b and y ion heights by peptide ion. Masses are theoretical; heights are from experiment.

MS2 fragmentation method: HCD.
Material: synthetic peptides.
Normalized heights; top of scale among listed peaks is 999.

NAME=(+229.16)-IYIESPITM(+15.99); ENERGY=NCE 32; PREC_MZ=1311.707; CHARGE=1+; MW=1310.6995
[267.101, 110] "y2"
[343.254, 350] "b1"
[477.238, 140] "y4"
[506.318, 599] "b2"
[564.270, 40] "y5"
[619.402, 480] "b3"
[748.444, 999] "b4"
[835.476, 939] "b5"
[932.529, 70] "b6"
[1045.613, 310] "b7"
[1146.661, 210] "b8"
//

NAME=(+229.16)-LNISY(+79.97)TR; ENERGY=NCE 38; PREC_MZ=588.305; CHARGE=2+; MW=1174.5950
[175.119, 999] "y1"
[276.167, 150] "y2"
[343.254, 549] "b1"
[457.297, 619] "b2"
[519.196, 80] "y3"
[570.381, 500] "b3"
[606.228, 250] "y4"
[657.413, 519] "b4"
[719.312, 240] "y5"
[833.355, 559] "y6"
[900.443, 160] "b5"
//

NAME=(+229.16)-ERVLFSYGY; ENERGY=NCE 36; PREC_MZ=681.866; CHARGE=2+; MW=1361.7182
[182.081, 912] "y1"
[239.103, 949] "y2"
[359.213, 150] "b1"
[364.237, 300] "b4^2"
[402.166, 162] "y3"
[437.771, 362] "b5^2"
[481.287, 999] "b6^2"
[489.198, 12] "y4"
[515.314, 237] "b2"
[562.819, 524] "b7^2"
[591.329, 749] "b8^2"
[614.382, 87] "b3"
[727.466, 225] "b4"
[874.535, 237] "b5"
[961.567, 412] "b6"
[1004.520, 125] "y8"
[1124.630, 125] "b7"
[1181.652, 150] "b8"
//

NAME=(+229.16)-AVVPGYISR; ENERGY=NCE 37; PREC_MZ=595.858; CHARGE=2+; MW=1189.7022
[175.119, 440] "y1"
[262.151, 80] "y2"
[301.207, 559] "b1"
[375.235, 50] "y3"
[400.276, 859] "b2"
[499.344, 999] "b3"
[538.298, 30] "y4"
[595.320, 60] "y5"
[653.418, 599] "b5"
[692.373, 619] "y6"
[791.441, 230] "y7"
[816.482, 420] "b6"
[890.509, 240] "y8"
[929.566, 50] "b7"
//

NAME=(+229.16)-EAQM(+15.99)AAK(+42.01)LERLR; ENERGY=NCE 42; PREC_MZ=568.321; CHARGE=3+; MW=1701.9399
[175.119, 999] "y1"
[222.656, 799] "y3^2"
[287.177, 40] "y4^2"
[288.203, 220] "y2"
[343.719, 70] "y5^2"
[359.213, 320] "b1"
[428.772, 110] "y6^2"
[430.250, 400] "b2"
[444.304, 110] "y3"
[464.290, 140] "y7^2"
[499.809, 290] "y8^2"
[558.308, 659] "b3"
[573.347, 70] "y4"
[672.874, 10] "y11^2"
[686.431, 60] "y5"
[708.379, 40] "b10^2"
[764.921, 10] "b11^2"
[776.381, 30] "b5"
[847.418, 30] "b6"
[856.536, 40] "y6"
[927.573, 40] "y7"
[998.611, 20] "y8"
//

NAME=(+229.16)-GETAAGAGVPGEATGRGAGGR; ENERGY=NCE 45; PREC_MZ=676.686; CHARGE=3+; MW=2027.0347
[175.119, 250] "y1"
[232.140, 30] "y2"
[287.192, 140] "b1"
[289.162, 60] "y3"
[315.675, 40] "y7^2"
[360.199, 60] "y4"
[366.199, 20] "y8^2"
[401.718, 240] "y9^2"
[416.234, 330] "b2"
[417.220, 330] "y5"
[466.239, 30] "y10^2"
[494.750, 20] "y11^2"
[517.282, 400] "b3"
[543.276, 390] "y12^2"
[573.322, 10] "y6"
[588.319, 759] "b4"
[592.810, 20] "y13^2"
[621.321, 30] "y14^2"
[630.343, 20] "y7"
[656.839, 20] "y15^2"
[659.356, 380] "b5"
[685.350, 40] "y16^2"
[716.378, 969] "b6"
[720.869, 40] "y17^2"
[731.391, 20] "y8"
[756.387, 40] "y18^2"
[787.415, 519] "b7"
[802.428, 40] "y9"
[806.911, 50] "y19^2"
[844.436, 999] "b8"
[871.432, 60] "y20^2"
[927.469, 40] "b20^2"
[931.470, 30] "y10"
[943.505, 110] "b9"
[988.492, 30] "y11"
[1085.545, 210] "y12"
[1241.635, 20] "y14"
[1312.672, 10] "y15"
[1369.693, 20] "y16"
[1440.730, 10] "y17"
//

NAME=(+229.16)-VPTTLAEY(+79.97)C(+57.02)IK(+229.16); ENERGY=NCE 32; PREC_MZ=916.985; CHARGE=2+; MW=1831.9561
[329.239, 999] "b1"
[376.276, 250] "y1"
[426.291, 20] "b2"
[489.360, 50] "y2"
[527.339, 50] "b3"
[546.754, 10] "y6^2"
[628.387, 70] "b4"
[649.390, 70] "y3"
[741.471, 80] "b5"
[752.870, 170] "y10^2"
[812.508, 50] "b6"
[892.420, 80] "y4"
[941.551, 40] "b7"
[1021.463, 60] "y5"
[1092.500, 140] "y6"
[1205.584, 50] "y7"
[1306.632, 40] "y8"
[1344.611, 20] "b9"
[1407.679, 40] "y9"
[1504.732, 400] "y10"
//

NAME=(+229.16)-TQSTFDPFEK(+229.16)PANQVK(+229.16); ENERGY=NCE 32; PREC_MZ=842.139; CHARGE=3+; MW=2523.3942
[331.218, 50] "b1"
[376.276, 110] "y1"
[443.271, 20] "y6^2"
[459.276, 40] "b2"
[475.344, 40] "y2"
[546.308, 30] "b3"
[603.403, 20] "y3"
[621.900, 150] "y7^2"
[647.356, 40] "b4"
[686.422, 40] "y8^2"
[717.446, 30] "y4"
[759.956, 10] "y9^2"
[788.483, 20] "y5"
[794.425, 30] "b5"
[808.482, 999] "y10^2"
[820.440, 230] "b10^2"
[865.996, 20] "y11^2"
[885.536, 260] "y6"
[904.485, 20] "b12^2"
[909.452, 599] "b6"
[939.530, 20] "y12^2"
[961.507, 20] "b13^2"
[990.054, 10] "y13^2"
[1025.536, 30] "b14^2"
[1033.570, 30] "y14^2"
[1075.070, 20] "b15^2"
[1097.599, 20] "y15^2"
[1153.573, 10] "b8"
[1242.793, 10] "y7"
[1282.615, 30] "b9"
//

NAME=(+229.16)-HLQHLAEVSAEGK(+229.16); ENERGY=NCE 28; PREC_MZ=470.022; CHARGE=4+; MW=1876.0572
[188.642, 30] "y1^2"
[217.152, 80] "y2^2"
[310.522, 10] "b6^3"
[317.192, 30] "y4^2"
[353.536, 60] "b7^3"
[367.229, 20] "b1"
[373.219, 180] "b4^2"
[376.276, 230] "y1"
[410.242, 40] "y6^2"
[415.570, 50] "b9^3"
[429.761, 210] "b5^2"
[433.297, 999] "y2"
[439.249, 20] "b10^3"
[465.280, 320] "b6^2"
[480.313, 20] "b2"
[510.282, 10] "y8^2"
[529.801, 859] "b7^2"
[562.340, 320] "y3"
[579.335, 310] "b8^2"
[608.372, 50] "b3"
[622.851, 210] "b9^2"
[633.377, 80] "y4"
[658.370, 40] "b10^2"
[720.409, 20] "y5"
[722.891, 10] "b11^2"
[745.431, 40] "b4"
[858.515, 20] "b5"
//

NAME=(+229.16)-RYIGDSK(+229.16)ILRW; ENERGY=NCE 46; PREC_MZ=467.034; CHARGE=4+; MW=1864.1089
[193.639, 480] "b1^2"
[205.097, 70] "y1"
[275.171, 70] "b2^2"
[331.713, 60] "b3^2"
[360.224, 80] "b4^2"
[361.198, 140] "y2"
[386.271, 140] "b1"
[417.737, 999] "b5^2"
[426.924, 120] "b7^3"
[461.253, 120] "b6^2"
[464.619, 90] "b8^3"
[474.282, 220] "y3"
[516.332, 90] "y6^2"
[549.335, 150] "b2"
[587.366, 270] "y4"
[602.356, 130] "y8^2"
[639.882, 120] "b7^2"
[719.440, 90] "b4"
[834.467, 370] "b5"
[921.499, 220] "b6"
//

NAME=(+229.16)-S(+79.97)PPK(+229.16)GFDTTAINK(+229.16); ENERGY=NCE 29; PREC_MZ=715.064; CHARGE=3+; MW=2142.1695
[376.276, 230] "y1"
[397.169, 789] "b1"
[474.770, 30] "b4^2"
[490.319, 170] "y2"
[503.280, 10] "b5^2"
[576.815, 40] "b6^2"
[603.403, 110] "y3"
[634.328, 290] "b7^2"
[674.440, 110] "y4"
[684.852, 20] "b8^2"
[770.894, 30] "b10^2"
[775.488, 60] "y5"
[776.959, 30] "y10^2"
[825.485, 100] "y11^2"
[827.436, 40] "b11^2"
[874.011, 999] "y12^2"
[876.535, 190] "y6"
[884.458, 20] "b12^2"
[948.532, 20] "b4"
[991.562, 30] "y7"
//

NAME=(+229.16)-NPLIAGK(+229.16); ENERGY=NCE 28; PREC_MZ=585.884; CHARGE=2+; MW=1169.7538
[344.213, 999] "b1"
[376.276, 60] "y1"
[414.281, 60] "y6^2"
[433.297, 220] "y2"
[441.266, 60] "b2"
[504.334, 430] "y3"
[554.350, 210] "b3"
[617.418, 240] "y4"
[667.434, 230] "b4"
[730.502, 30] "y5"
[738.471, 150] "b5"
[827.555, 829] "y6"
//

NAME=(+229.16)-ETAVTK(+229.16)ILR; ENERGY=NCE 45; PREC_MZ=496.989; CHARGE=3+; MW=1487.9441
[175.119, 999] "y1"
[288.203, 88] "y2"
[359.213, 235] "b1"
[401.287, 59] "y3"
[430.300, 29] "y5^2"
[460.260, 294] "b2"
[479.834, 29] "y6^2"
[515.353, 29] "y7^2"
[531.298, 588] "b3"
[544.839, 397] "b6^2"
[565.877, 103] "y8^2"
[601.381, 59] "b7^2"
[630.366, 323] "b4"
[731.414, 118] "b5"
[859.593, 59] "y5"
[958.661, 44] "y6"
[1029.698, 44] "y7"
//